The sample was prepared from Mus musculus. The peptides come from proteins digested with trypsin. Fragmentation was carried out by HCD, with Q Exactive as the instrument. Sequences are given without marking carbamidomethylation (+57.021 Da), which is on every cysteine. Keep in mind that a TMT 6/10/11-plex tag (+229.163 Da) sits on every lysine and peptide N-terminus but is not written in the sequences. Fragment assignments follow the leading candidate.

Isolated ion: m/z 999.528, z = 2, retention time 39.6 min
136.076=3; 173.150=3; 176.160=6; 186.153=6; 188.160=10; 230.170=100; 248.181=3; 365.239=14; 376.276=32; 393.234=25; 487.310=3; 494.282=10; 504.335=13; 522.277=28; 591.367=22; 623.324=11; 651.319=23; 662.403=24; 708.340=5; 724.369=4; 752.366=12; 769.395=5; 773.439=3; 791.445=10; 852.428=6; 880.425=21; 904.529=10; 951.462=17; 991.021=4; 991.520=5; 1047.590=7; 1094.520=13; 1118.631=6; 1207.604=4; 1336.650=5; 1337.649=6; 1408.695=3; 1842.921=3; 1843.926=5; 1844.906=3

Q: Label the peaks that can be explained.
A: 376.276 (y1 +K); 504.335 (y2 +Q); 591.367 (y3 +S); 662.403 (y4 +A); 791.445 (y5 +E); 904.529 (y6 +L); 1047.590 (y7 +E(me)); 1118.631 (y8 +A); 393.234 (b1 +Y); 522.277 (b2 +E); 651.319 (b3 +E); 752.366 (b4 +T); 880.425 (b5 +Q); 951.462 (b6 +A); 1094.520 (b7 +E(me)); 1207.604 (b8 +L); 1336.650 (b9 +E); 487.310 (y2-NH3); 773.439 (y5-H2O); 365.239 (a1); 494.282 (a2); 623.324 (a3); 724.369 (a4); 852.428 (a5); 991.021 (precursor-NH3++); 136.076 (immonium Y); 230.170 (tag ion); 991.520 (precursor-NH3++ isotope); 1337.649 (b9 isotope)

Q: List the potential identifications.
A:
#1 YEETQAE(me)LEASQK - 90%

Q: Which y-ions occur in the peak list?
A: y1, y2, y3, y4, y5, y6, y7 and y8.

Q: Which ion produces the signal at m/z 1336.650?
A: m/z 1336.650 is due to b9, that is, the first 9 residues (YEETQAELE), charge 1+.

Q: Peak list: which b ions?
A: b1, b2, b3, b4, b5, b6, b7, b8 and b9.